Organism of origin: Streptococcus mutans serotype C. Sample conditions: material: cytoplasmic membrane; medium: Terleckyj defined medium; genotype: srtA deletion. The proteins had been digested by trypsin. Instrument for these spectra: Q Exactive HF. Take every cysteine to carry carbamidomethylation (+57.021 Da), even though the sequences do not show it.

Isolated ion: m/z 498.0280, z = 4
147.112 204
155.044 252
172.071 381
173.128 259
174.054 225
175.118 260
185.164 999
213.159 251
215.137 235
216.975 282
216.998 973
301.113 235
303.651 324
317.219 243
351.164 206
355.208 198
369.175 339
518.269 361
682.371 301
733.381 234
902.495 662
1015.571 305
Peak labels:
b2	172.07
y4	518.27
y12 2+	682.37
b2-NH3	155.04
b3	301.11
y1	147.11
y3	355.21
Best match: GNEIVLPNHLGTLLYHAK
Match confidence: probable
Chemical formula: C91H145N25O25
Calculated monoisotopic mass: 1988.0843 Da
Precursor mass error: -0.7 ppm
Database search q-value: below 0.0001
Source protein: CRISPR-associated endonuclease Cas9 (cas9, Q8DTE3)
Residues: 1205-1222
Organism: Streptococcus mutans
Neutral mass: 1988.083 Da